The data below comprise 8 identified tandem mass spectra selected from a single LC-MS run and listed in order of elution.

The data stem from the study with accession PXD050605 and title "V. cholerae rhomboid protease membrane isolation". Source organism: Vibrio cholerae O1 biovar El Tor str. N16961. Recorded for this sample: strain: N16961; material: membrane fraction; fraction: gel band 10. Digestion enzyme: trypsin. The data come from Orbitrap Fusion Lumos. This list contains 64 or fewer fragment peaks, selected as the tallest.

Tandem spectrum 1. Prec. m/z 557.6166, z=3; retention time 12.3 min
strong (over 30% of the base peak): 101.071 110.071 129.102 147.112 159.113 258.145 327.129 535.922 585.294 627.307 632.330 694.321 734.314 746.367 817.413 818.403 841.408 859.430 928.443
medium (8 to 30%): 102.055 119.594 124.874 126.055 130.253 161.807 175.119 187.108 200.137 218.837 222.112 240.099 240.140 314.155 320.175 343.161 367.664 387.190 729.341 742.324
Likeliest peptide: [Acetyl]-AKEQQVQANDLQEK
How sure: fairly high, 85%
Close rivals: AK[Acetyl]EQQVQANDLQEK (very low, 5%)
The fragments leave the site open.
Monoisotopic mass: 1669.8271 Da | Bond coverage: 5 of 13 | Taxon: Vibrio cholerae | Stretches of unproven order: A1-Q5, V6-Q7, D10-E13
Labelled peaks (best match): 147.112 y1 | 632.330 y5 | 746.367 y6 | 817.413 y7 | 627.307 b5 | 314.155 b5++ | 129.102 y1-H2O | 258.145 y2-H2O | 387.190 y3-NH3 | 729.341 y6-NH3 | 928.443 y8-NH3 | 343.161 int NDL | 101.071 Q immonium | 102.055 E immonium

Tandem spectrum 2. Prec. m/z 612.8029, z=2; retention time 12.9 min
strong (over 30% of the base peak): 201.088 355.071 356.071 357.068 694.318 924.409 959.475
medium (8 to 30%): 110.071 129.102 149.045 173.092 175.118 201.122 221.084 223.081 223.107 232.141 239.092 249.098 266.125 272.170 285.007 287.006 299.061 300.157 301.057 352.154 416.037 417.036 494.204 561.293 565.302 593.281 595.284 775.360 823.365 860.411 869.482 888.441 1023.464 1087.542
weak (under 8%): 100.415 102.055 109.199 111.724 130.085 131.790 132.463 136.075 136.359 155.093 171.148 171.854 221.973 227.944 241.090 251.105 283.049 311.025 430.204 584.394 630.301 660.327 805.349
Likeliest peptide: HQAIDVEQER
How sure: fairly high, 90%
Monoisotopic mass: 1223.5895 Da | Bond coverage: 6 of 9 | Taxon: Vibrio cholerae | Stretches of unproven order: V6-E9
Labelled peaks: 175.118 y1 | 660.327 y5 | 775.360 y6 | 888.441 y7 | 959.475 y8 | 1087.542 y9 | 266.125 b2 | 249.098 b2-NH3 | 102.055 E immonium | 110.071 H immonium

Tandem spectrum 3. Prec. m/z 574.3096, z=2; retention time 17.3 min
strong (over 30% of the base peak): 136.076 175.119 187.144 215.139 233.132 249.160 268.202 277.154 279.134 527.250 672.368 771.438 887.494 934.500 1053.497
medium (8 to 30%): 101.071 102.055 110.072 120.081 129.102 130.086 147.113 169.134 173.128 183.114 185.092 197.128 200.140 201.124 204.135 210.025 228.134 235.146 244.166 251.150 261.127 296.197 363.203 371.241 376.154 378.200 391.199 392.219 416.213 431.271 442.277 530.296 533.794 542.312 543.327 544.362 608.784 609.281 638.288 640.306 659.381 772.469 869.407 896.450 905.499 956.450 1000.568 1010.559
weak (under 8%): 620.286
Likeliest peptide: M[Oxidation]IDLDLAGKR
How sure: high, 99%
Monoisotopic mass: 1146.6067 Da | Bond coverage: 7 of 9 | Taxon: Vibrio cholerae | Stretches of unproven order: A7-K9
Labelled peaks: 175.119 y1 | 431.271 y4 | 544.362 y5 | 659.381 y6 | 772.469 y7 | 887.494 y8 | 1000.568 y9 | 261.127 b2 | 376.154 b3 | 197.128 b2-CH4SO | 233.132 a2 | 542.312 parent-CH4SO++

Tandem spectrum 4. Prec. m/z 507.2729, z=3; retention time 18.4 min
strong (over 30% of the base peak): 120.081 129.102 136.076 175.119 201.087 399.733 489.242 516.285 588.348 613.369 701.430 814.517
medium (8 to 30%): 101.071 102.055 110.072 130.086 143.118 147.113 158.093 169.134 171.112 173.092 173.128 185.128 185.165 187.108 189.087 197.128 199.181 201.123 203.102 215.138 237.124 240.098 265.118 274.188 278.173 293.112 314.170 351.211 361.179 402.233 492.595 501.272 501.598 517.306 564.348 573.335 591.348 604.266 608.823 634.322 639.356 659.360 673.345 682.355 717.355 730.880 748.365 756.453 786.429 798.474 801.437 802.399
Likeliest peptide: RRLETFLDQGER
How sure: high, 99%
Monoisotopic mass: 1518.7903 Da | Bond coverage: 8 of 11 | Taxon: Vibrio cholerae | Stretches of unproven order: R2-E4, T5-F6
Labelled peaks: 175.119 y1 | 361.179 y3 | 489.242 y4 | 604.266 y5 | 717.355 y6 | 682.355 y11++ | 278.173 b4++ | 402.233 b6++ | 516.285 b8++ | 608.823 b10++ | 673.345 b11++ | 158.093 y1-NH3 | 639.356 b5-NH3 | 786.429 b6-NH3 | 501.272 parent-H2O+++ | 501.598 parent-NH3+++ | 101.071 Q immonium | 102.055 E immonium | 120.081 F immonium

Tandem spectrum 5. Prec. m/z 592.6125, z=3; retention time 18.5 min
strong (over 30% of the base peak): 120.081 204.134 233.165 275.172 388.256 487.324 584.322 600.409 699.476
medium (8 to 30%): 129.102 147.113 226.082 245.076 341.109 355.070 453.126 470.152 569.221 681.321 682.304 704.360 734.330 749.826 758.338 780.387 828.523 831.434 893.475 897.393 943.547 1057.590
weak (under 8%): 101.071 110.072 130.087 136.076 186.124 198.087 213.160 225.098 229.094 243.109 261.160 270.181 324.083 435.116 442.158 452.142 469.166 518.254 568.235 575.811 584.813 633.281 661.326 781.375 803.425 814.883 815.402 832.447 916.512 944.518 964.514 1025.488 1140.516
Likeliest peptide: FINNFDKYTDNAEGK
How sure: high, 99%
Monoisotopic mass: 1774.8162 Da | Bond coverage: 10 of 14 | Taxon: Vibrio cholerae | Stretches of unproven order: N3-F5, N11-E13
Labelled peaks: 147.113 y1 | 204.134 y2 | 518.254 y5 | 633.281 y6 | 734.330 y7 | 897.393 y8 | 1025.488 y9 | 1140.516 y10 | 758.338 y13++ | 814.883 y14++ | 261.160 b2 | 129.102 y1-H2O | 130.087 y1-NH3 | 186.124 y2-H2O | 749.826 y13-NH3++ | 233.165 a2 | 120.081 F immonium | 136.076 Y immonium
Another precursor seems to contribute: QNDEVIVLAGK, charge 2, m/z 593.32; its peaks: 243.109 b2 | 275.172 y3 | 388.256 y4 | 487.324 y5 | 600.409 y6 | 699.476 y7 | 828.523 y8 | 943.547 y9 | 1057.590 y10

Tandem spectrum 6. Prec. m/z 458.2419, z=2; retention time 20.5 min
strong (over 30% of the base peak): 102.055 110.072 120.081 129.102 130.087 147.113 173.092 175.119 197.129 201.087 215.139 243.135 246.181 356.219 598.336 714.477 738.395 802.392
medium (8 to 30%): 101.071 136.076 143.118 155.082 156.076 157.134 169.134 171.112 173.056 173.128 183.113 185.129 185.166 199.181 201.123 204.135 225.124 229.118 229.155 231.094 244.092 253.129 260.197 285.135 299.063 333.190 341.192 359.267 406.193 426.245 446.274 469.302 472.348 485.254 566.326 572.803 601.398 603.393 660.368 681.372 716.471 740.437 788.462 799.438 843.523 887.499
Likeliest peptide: LGM[Oxidation]LFYR
How sure: high, 99%
Monoisotopic mass: 914.4684 Da | Bond coverage: 5 of 6 | Taxon: Vibrio cholerae | Stretches of unproven order: F5-Y6
Labelled peaks: 175.119 y1 | 485.254 y3 | 598.336 y4 | 802.392 y6 | 171.112 b2 | 681.372 y5-CH4SO | 738.395 y6-CH4SO | 143.118 a2 | 426.245 parent-CH4SO++ | 120.081 F immonium | 136.076 Y immonium

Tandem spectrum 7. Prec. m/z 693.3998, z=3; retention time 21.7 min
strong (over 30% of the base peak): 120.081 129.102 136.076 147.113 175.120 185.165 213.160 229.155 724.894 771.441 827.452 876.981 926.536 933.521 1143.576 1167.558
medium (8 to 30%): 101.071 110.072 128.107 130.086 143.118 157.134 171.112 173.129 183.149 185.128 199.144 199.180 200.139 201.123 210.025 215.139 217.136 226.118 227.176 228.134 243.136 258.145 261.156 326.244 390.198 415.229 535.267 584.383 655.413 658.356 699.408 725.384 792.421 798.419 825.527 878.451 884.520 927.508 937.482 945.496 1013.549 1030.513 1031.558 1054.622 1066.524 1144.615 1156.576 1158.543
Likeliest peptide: VLLVANGEDIKVGAPLVEGGK
How sure: fairly high, 90%
Monoisotopic mass: 2077.1783 Da | Bond coverage: 8 of 20 | Taxon: Vibrio cholerae | Stretches of unproven order: V1-L2, V4-I10, V12-A14, P15-V17
Labelled peaks: 147.113 y1 | 261.156 y3 | 390.198 y4 | 699.408 y7 | 926.536 y10 | 1054.622 y11 | 876.981 y18++ | 933.521 y19++ | 213.160 b2 | 326.244 b3 | 129.102 y1-H2O | 130.086 y1-NH3 | 185.165 a2 | 226.118 int GAP | 228.134 int VGA

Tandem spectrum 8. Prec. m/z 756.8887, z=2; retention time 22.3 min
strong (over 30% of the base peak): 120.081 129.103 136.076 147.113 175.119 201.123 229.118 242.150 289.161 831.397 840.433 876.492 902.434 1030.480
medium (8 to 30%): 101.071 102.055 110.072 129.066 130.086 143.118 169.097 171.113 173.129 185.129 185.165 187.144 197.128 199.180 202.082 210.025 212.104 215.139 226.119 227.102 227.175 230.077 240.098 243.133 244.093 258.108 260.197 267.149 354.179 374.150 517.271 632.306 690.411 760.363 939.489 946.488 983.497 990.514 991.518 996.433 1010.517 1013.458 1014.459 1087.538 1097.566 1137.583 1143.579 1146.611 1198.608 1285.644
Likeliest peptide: EVFFNGESITLTR
How sure: high, 99%
Monoisotopic mass: 1511.7620 Da | Bond coverage: 6 of 12 | Taxon: Vibrio cholerae | Stretches of unproven order: E1-V2, G6-E7, S8-T12
Labelled peaks: 175.119 y1 | 690.411 y6 | 876.492 y8 | 990.514 y9 | 1137.583 y10 | 229.118 b2 | 102.055 a1 | 201.123 a2 | 120.081 F immonium | 991.518 y9 iso1